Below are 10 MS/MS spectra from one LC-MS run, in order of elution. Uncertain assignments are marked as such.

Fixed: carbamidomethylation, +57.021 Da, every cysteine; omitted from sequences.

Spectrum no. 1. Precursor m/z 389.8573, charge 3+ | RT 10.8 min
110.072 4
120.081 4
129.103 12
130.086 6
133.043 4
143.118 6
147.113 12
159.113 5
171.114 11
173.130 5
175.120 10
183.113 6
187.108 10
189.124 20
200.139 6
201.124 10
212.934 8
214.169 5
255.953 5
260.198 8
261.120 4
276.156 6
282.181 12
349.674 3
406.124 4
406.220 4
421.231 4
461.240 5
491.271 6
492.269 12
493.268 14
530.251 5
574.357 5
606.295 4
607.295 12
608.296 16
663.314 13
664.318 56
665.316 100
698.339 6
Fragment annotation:
175.120	y1 +R
530.251	y4 +SMH
698.339	y6 +PA
349.674	y6++
110.072	Imm-H
Assignment: VPDASPASMHR, good
Protein match: Acid sphingomyelinase-like phosphodiesterase (smpdl3b, A0A8M1P530); Protein positions: 368-378

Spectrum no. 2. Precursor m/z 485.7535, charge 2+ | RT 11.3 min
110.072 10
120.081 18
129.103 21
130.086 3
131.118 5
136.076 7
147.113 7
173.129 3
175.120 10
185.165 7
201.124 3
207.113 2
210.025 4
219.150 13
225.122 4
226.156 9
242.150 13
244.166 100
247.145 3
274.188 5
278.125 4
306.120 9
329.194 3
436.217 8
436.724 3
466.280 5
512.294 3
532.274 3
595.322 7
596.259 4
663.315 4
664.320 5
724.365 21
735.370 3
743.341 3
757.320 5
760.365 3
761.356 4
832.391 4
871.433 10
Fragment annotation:
147.113	y1 +K
466.280	y3 +YR
595.322	y4 +E
724.365	y5 +E
871.433	y6 +F
436.217	y6++
247.145	b2 +VF
129.103	y1-H2O
130.086	y1-NH3
219.150	a2
120.081	Imm-F
136.076	Imm-Y
Assignment: VFEEYRK, firm
Protein match: Annexin (anxa5b, Q803A1); Protein positions: 205-211

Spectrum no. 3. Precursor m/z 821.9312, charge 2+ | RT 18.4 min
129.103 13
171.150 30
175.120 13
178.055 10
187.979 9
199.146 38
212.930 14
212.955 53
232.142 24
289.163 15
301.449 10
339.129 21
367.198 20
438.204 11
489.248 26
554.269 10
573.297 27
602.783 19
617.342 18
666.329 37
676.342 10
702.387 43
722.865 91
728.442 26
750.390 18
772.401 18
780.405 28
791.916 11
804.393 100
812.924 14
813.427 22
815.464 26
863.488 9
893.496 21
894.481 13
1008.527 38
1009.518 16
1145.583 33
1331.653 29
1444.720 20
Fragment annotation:
175.120	y1 +R
232.142	y2 +G
489.248	y4 +QE
617.342	y5 +K
780.405	y6 +Y
893.496	y7 +I
1008.527	y8 +D
1145.583	y9 +H
573.297	y9++
1331.653	y11 +GE
666.329	y11++
1444.720	y12 +L
722.865	y12++
772.401	y13++ +V
199.146	b2 +VV
750.390	b7
863.488	b8 +I
171.150	a2
812.924	prec-H2O++
813.427	prec-NH3++
Assignment: VVLGEHDIYKQEGR, firm
Protein match: pancreatic elastase (cela1.6, Q6AZC0); Protein positions: 84-97

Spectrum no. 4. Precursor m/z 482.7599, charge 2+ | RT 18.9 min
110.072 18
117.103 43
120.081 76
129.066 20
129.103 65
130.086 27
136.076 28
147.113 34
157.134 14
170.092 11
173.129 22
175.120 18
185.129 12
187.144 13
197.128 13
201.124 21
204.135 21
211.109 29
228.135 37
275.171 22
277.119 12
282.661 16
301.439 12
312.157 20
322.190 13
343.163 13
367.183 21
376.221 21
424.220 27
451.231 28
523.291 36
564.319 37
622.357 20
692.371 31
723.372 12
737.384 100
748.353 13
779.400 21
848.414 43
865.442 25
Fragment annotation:
147.113	y1 +K
204.135	y2 +G
275.171	y3 +A
376.221	y4 +T
523.291	y5 +F
622.357	y6 +V
737.384	y7 +D
865.442	y8 +Q
228.135	b2 +VQ
343.163	b3 +D
129.103	y1-H2O
130.086	y1-NH3
848.414	y8-NH3
211.109	b2-NH3
424.220	b4-H2O
129.066	int AG
120.081	Imm-F
Assignment: VQDVFTAGK, firm
Protein match: Large neutral amino acids transporter small subunit 2 (slc7a8a, E7EXU6); Protein positions: 185-193

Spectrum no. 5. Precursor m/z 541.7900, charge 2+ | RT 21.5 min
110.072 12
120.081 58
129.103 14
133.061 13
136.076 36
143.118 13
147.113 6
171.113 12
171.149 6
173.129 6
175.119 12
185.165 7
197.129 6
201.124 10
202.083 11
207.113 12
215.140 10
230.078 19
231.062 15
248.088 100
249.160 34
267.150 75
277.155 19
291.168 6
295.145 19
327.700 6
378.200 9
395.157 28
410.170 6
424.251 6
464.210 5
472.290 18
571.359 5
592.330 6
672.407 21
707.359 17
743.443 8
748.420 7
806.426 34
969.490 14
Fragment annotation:
147.113	y1 +K
291.168	y3 +SG
378.200	y4 +S
592.330	y6 +TI
707.359	y7 +D
806.426	y8 +V
969.490	y9 +Y
277.155	b2 +IY
129.103	y1-H2O
249.160	a2
136.076	Imm-Y
Assignment: IYVDTISSGK, firm
Protein match: Guanylate-binding protein 1 isoform X1 (gbp1, A0AC58GPQ2); Protein positions: 299-308

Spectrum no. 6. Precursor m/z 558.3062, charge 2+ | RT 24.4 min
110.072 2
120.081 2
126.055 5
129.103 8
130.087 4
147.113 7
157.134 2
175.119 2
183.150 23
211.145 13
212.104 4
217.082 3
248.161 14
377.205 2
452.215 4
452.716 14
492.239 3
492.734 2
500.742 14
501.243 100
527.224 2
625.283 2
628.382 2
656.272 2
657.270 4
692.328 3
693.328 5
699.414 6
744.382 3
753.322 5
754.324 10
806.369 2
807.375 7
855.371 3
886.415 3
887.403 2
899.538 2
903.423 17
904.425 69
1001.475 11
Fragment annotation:
175.119	y1 +R
628.382	y6
699.414	y7 +A
899.538	y9 +SI
217.082	b2 +SE
Assignment: SESIAAPVSVR, good
Protein match: Ubiquitin carboxyl-terminal hydrolase 47 (usp47, A0A8M9QBK3); Protein positions: 726-736
Further peaks fit a co-eluting peptide: IPPNWEETK [z=2] - y1 147.113, b2 211.145, y2 248.161, y3 377.205, y5 692.328, y6 806.369, y7 903.423

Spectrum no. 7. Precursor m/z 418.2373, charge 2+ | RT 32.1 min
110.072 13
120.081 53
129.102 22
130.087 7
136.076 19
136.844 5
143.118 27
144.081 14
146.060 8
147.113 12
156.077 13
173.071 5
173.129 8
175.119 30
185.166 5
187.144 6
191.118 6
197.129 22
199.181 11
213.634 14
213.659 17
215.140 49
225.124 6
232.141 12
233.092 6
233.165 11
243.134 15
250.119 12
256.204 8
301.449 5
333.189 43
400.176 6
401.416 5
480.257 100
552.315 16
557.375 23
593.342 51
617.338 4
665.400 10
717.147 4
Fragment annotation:
175.119	y1 +R
232.141	y2 +G
333.189	y3 +T
480.257	y4 +F
593.342	y5 +I
243.134	b2 +EL
225.124	b2-H2O
215.140	a2
120.081	Imm-F
Assignment: ELIFTGR, firm
Protein match: Enoyl-CoA hydratase domain-containing protein 2, mitochondrial (echdc2, A0A8M1PM54); Protein positions: 197-203

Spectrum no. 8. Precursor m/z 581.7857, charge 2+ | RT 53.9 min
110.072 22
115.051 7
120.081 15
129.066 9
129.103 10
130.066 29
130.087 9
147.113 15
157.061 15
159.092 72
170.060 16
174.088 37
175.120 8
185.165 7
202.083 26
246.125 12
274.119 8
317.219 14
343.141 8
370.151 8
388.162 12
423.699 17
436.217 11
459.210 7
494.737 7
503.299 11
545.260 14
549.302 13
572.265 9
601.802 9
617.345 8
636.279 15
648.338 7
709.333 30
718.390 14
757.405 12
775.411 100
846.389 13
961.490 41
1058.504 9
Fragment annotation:
147.113	y1 +K
317.219	y3 +GI
503.299	y4 +W
617.345	y5 +N
718.390	y6 +T
775.411	y7 +G
961.490	y8 +W
202.083	b2 +NS
388.162	b3 +W
129.103	y1-H2O
130.087	y1-NH3
757.405	y7-H2O
370.151	b3-H2O
174.088	a2
246.125	int SW-CO
274.119	int SW
159.092	Imm-W
Assignment: NSWGTNWGIK, firm
Protein match: Pro-cathepsin H (ctsh, Q6NWF2); Protein positions: 296-305

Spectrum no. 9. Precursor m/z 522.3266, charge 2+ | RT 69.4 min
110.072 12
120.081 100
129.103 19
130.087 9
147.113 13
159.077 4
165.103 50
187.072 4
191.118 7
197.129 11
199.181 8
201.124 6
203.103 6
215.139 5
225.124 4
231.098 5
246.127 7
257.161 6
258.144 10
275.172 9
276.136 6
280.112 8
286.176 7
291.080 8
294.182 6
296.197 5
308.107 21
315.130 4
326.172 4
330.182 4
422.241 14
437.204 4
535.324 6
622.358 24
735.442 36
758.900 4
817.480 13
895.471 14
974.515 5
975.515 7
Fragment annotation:
147.113	y1 +K
275.172	y2 +Q
817.480	y7
129.103	y1-H2O
130.087	y1-NH3
257.161	y2-H2O
258.144	y2-NH3
199.181	a2
Assignment: LLITVQTQK, fair
Further peaks fit a co-eluting peptide: FCLSLFQK [z=2] - b2 308.107, y3 422.241, y4 535.324, y5 622.358, y6 735.442, y7 895.471

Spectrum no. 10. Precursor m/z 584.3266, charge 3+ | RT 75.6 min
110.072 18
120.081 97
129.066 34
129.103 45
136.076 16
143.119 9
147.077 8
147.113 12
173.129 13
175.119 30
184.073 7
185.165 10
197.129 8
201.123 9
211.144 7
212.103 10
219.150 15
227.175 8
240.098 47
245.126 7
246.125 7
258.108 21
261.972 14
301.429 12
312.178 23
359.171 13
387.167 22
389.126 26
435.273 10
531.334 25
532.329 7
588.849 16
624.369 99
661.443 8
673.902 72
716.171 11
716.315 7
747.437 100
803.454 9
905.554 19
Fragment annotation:
175.119	y1 +R
435.273	y3 +FI
661.443	y5 +LL
905.554	y7 +PF
531.334	y8++ +R
588.849	y9++ +D
624.369	y10++ +A
673.902	y11++ +V
747.437	y12++ +F
258.108	b2 +EQ
240.098	b2-H2O
387.167	b3-H2O
227.175	int LL
120.081	Imm-F
Assignment: EQFVADRPFLLFIR, firm
Protein match: Antithrombin-III (serpinc1, Q8AYE3); Protein positions: 417-430

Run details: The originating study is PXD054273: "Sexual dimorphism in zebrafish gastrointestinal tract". Derived from Danio rerio. Sample conditions: material: gastrointestinal tract. Proteolysis: trypsin. Mass spectrometer: Q Exactive HF. Fragmentation method: HCD.